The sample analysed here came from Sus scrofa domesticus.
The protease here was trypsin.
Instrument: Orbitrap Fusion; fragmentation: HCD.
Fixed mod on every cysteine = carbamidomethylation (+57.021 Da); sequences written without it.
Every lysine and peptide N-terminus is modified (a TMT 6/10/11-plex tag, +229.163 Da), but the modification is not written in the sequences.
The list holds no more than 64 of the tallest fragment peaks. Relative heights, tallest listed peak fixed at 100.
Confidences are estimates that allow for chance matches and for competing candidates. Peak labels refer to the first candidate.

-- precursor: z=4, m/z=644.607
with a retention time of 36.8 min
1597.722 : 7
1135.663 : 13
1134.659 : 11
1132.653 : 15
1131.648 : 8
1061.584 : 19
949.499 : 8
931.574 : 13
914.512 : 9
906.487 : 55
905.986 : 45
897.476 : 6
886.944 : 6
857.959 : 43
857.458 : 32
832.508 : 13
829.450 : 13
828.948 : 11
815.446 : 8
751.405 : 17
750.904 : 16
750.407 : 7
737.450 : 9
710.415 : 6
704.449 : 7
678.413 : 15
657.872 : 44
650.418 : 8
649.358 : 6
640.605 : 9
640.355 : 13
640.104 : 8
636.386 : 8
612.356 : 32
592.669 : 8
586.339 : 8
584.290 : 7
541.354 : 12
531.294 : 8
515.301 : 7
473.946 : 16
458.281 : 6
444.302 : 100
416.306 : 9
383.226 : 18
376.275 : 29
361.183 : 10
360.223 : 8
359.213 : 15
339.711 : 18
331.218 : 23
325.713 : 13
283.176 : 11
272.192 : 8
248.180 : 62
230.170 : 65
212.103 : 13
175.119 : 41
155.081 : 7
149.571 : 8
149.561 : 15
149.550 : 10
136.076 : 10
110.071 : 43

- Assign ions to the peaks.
  175.12 [y1], 1061.58 [y9], 531.29 [y9++], 657.87 [y11++], 750.90 [y13++], 828.95 [y15++], 857.46 [y16++], 905.99 [y17++], 949.50 [y18++], 331.22 [b1], 444.30 [b2], 541.35 [b3], 678.41 [b4], 339.71 [b4++], 383.23 [b5++], 649.36 [y11-NH3++], 897.48 [y17-NH3++], 416.31 [a2], 650.42 [a4], 640.10 [p-H2O++++], 640.36 [p-NH3++++], 155.08 [internal PG], 212.10 [internal PGG], 110.07 [imm(H)], 230.17 [tag ion], 640.61 [p-NH3++++ isotope], 751.41 [y13++ isotope], 829.45 [y15++ isotope], 857.96 [y16++ isotope], 906.49 [y17++ isotope]

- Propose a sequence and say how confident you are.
  TLPHSPGGVGEPRPPQTVQVHR
Certainty: very high
Other contenders: none
Apparently also in the isolation window: EVGAGTAVK/2 at m/z 645.40, with 376.28 [y1], 458.28 [b2], 515.30 [b3], 586.34 [b4], 704.45 [y5], 815.45 [b7], 832.51 [y7], 914.51 [b8], 931.57 [y8]